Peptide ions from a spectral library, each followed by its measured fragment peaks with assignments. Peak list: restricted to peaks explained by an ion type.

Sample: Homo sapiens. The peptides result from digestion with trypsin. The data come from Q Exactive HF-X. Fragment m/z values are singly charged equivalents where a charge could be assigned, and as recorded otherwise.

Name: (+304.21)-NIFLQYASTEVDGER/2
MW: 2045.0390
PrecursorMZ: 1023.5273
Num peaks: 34
112.087 2 immonium R-NH3
136.076 3 immonium Y
158.093 6 y1-NH3
175.119 28 y1
187.071 2 internal GE
242.150 2 internal LQ
305.214 8 cleaved tag
344.157 4 y3-NH3
361.183 100 y3
391.262 4 a1
419.258 38 b1
459.184 5 y4-NH3
476.210 5 y4
504.347 13 a2
532.342 24 b2
575.279 11 y5
651.416 7 a3
679.411 31 b3
704.322 4 y6
764.500 3 a4
792.495 20 b4
805.370 4 y7
892.401 8 y8
892.559 2 a5
920.554 20 b5
963.439 10 y9
1083.617 8 b6
1126.501 16 y10
1154.655 6 b7
1237.537 6 y11-NH3
1254.560 13 y11
1367.645 14 y12
1627.801 7 y14
2046.048 43 prec
ID confidence: firm

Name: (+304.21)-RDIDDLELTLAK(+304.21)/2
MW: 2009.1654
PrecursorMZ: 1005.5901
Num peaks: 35
305.214 6 cleaved tag
451.320 20 y1
461.316 5 b1
522.358 14 y2
559.316 2 b2-NH3
576.343 9 b2
635.442 7 y3
689.428 2 b3
736.489 6 y4
787.428 3 b4-NH3
804.454 40 b4
849.573 5 y5
902.454 5 b5-NH3
919.481 54 b5
978.616 2 y6
996.585 4 prec-H2O++
1015.537 2 b6-NH3
1032.563 2 b6
1091.699 11 y7
1133.614 3 a7
1144.580 3 b7-NH3
1161.607 13 b7
1206.727 6 y8
1246.697 2 a8
1257.664 2 b8-NH3
1274.692 5 b8
1347.745 2 a9
1357.729 7 b9-H2O
1375.741 6 b9
1460.829 4 a10
1470.813 2 b10-H2O
1488.825 5 b10
1531.865 6 y11-H2O
1559.861 9 b11
2010.173 100 prec
ID confidence: firm